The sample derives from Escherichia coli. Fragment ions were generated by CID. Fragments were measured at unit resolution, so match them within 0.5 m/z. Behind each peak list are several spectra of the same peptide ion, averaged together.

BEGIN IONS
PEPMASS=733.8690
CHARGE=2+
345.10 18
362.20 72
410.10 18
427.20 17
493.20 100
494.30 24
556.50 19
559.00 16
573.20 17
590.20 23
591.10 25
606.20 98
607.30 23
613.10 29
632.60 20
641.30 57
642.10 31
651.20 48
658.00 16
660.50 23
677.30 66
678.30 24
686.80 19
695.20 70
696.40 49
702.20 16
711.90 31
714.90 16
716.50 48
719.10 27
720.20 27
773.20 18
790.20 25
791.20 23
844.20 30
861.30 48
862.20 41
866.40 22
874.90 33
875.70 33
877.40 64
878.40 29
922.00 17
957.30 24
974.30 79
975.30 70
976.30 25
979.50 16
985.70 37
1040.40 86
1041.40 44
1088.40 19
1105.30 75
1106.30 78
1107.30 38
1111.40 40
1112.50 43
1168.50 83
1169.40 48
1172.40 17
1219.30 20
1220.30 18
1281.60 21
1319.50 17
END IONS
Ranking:
1. GQIGAYEAALMNTK, probability 0.99
Monoisotopic mass: 1465.7235 Da | Share of listed intensity explained: 55% | Protein's organism: Escherichia coli | Order taken from the database: G1-Q2, N12-K14
Interpreted peaks: {"345.10": "y3-NH3", "362.20": "y3", "410.10": "b5-NH3", "427.20": "b5", "493.20": "y4", "494.30": "y4 isotope", "573.20": "b6-NH3", "590.20": "b6", "606.20": "y5", "607.30": "y5 isotope", "641.30": "y12++", "677.30": "y6", "678.30": "y6 isotope", "702.20": "b7-NH3", "719.10": "b7", "773.20": "b8-NH3", "790.20": "b8", "861.30": "b9", "877.40": "y8", "878.40": "y8 isotope", "957.30": "b10-NH3", "974.30": "b10", "1040.40": "y9", "1041.40": "y9 isotope", "1088.40": "b11-NH3", "1105.30": "b11", "1111.40": "y10", "1168.50": "y11", "1169.40": "y11 isotope", "1281.60": "y12"}